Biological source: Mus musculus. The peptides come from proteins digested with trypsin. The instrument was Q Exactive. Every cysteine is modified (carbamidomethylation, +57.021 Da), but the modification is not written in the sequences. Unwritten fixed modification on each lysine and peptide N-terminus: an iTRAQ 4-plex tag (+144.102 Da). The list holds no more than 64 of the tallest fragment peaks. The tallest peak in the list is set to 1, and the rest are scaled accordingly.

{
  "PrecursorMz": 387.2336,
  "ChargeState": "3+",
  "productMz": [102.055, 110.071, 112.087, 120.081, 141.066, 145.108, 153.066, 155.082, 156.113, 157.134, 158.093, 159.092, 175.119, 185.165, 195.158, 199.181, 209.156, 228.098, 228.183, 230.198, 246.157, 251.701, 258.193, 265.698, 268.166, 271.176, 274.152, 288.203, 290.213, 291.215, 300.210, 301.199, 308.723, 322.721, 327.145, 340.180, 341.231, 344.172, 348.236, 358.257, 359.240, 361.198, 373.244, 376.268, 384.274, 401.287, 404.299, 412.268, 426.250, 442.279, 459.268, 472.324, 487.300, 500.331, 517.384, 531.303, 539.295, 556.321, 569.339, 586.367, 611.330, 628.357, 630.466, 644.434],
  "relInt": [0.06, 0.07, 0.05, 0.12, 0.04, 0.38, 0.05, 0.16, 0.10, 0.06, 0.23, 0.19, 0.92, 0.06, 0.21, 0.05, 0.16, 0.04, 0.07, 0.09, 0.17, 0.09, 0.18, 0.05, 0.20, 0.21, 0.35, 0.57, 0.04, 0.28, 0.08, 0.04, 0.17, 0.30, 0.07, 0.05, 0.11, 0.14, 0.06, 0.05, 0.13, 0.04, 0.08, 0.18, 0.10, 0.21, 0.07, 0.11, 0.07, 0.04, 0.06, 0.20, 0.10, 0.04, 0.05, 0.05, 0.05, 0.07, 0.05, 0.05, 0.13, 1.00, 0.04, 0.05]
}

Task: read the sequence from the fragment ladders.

From precursor m/z 387.2336 and charge 3+, the neutral mass comes to 1158.679 Da.

y series read C-terminus first; origin at water plus a proton (19.018):
y1 175.119: +156.101 = R
y2 288.203: +113.084 = L/I
y3 401.287: +113.084 = L/I
y4 472.324: +71.037 = A
y5 586.367: +114.043 = N
Last y ion to whole peptide (MH+): 573.32 = an unresolved gap

In the b series, reading runs from the N-terminus and begins at a proton (1.007):
b1 258.193: +257.186 = L/I with the terminal +144.10
b2 359.240: +101.047 = T
b3 487.300: +128.060 = Q

Joining the ladders at b 487.300 and y 586.367: 87.03 = S

Sequence matched: ITQSNAILR (theoretical mass 1158.684 Da). Telling L from I takes more than these masses.

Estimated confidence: 0.99
Marked peaks: {"immonium R-NH3": 112.087, "whole tag": 145.108, "y1-NH3": 158.093, "y1": 175.119, "a1": 230.198, "b1": 258.193, "y2-NH3": 271.176, "y2": 288.203, "b2-H2O": 341.231, "b2": 359.240, "y3": 401.287, "y4": 472.324, "b3": 487.300, "b4-H2O": 556.321, "y5-NH3": 569.339, "y5": 586.367}